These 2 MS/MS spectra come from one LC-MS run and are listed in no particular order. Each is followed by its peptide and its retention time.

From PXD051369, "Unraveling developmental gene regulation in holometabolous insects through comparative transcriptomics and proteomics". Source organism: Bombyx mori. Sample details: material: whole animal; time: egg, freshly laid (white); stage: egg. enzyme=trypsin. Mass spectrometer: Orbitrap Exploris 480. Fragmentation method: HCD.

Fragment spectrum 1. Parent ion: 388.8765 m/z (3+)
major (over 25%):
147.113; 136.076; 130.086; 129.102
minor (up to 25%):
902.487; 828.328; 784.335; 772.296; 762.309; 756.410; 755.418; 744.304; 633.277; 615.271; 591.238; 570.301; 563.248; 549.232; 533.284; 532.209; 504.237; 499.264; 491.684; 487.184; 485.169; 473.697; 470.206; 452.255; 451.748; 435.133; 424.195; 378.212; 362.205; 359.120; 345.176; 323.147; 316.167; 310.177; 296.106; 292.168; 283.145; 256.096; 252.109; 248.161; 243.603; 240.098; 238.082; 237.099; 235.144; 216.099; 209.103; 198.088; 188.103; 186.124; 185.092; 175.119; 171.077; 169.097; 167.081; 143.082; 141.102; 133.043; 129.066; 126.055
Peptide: VYFK(+57.02)AHNTK
Conf.: 90%
Could also be: none in contention
Peaks accounted for:
129.102,y1-H2O
130.086,y1-NH3
136.076,immonium Y
147.113,y1
188.103,internal NT-CO
198.088,internal NT-H2O
209.103,internal AH
216.099,internal NT
235.144,a2
248.161,y2
252.109,internal HN
323.147,internal AHN
345.176,y3-NH3
362.205,y3
378.212,y6²⁺
424.195,internal AHNT
451.748,y7²⁺
499.264,y4
533.284,y8²⁺
570.301,y5
755.418,y6
902.487,y7
Eluted at 21.4 min

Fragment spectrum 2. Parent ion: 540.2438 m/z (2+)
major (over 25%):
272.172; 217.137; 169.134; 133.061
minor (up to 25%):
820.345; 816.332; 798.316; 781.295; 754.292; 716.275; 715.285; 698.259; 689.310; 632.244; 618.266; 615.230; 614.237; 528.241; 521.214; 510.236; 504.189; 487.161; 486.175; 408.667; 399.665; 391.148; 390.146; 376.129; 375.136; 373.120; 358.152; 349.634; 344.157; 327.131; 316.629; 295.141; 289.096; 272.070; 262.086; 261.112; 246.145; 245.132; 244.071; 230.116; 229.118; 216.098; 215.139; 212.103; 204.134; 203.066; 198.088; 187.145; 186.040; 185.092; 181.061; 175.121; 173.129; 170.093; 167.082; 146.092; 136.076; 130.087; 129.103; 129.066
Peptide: QC(+57.02)SQQTTLN
Conf.: 99%
Could also be: none in contention
Peaks accounted for:
133.061,y1
229.118,y2-NH3
246.145,y2
272.070,b2-NH3
289.096,b2
344.157,internal SQQ
376.129,b3
486.175,b4-H2O
487.161,b4-NH3
504.189,b4
614.237,b5-H2O
632.244,b5
715.285,b6-H2O
716.275,b6-NH3
816.332,b7-H2O
Eluted at 28.0 min